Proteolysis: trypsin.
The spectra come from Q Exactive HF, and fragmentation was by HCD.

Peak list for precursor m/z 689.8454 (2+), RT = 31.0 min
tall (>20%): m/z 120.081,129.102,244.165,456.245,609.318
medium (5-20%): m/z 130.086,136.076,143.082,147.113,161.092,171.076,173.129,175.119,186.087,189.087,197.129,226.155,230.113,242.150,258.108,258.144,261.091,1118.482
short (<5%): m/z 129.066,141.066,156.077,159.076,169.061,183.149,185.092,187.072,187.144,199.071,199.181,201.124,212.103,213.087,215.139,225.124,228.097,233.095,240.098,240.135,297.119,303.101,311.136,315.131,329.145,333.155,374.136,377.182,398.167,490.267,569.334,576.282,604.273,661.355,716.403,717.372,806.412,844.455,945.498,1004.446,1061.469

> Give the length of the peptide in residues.
Residues: 13.

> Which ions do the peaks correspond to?
147.11 → y1
244.17 → y2
456.25 → y4
569.33 → y5
716.40 → y6
844.46 → y7
945.50 → y8
189.09 → b2
129.10 → y1-H2O
130.09 → y1-NH3
226.16 → y2-H2O
171.08 → b2-H2O
258.11 → b3-H2O
315.13 → b4-H2O
161.09 → a2
141.07 → int. GT-H2O
159.08 → int. GT
185.09 → int. PD-CO
212.10 → int. TQ-H2O
213.09 → int. PD
230.11 → int. TQ
377.18 → int. TQF
490.27 → int. TQFI
120.08 → immonium F

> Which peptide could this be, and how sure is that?
* STSGTTQFIPDPK (prob. 99%)

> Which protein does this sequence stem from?
MICOS complex subunit Mic27 (Apool, Q78IK4), residues 234 to 246.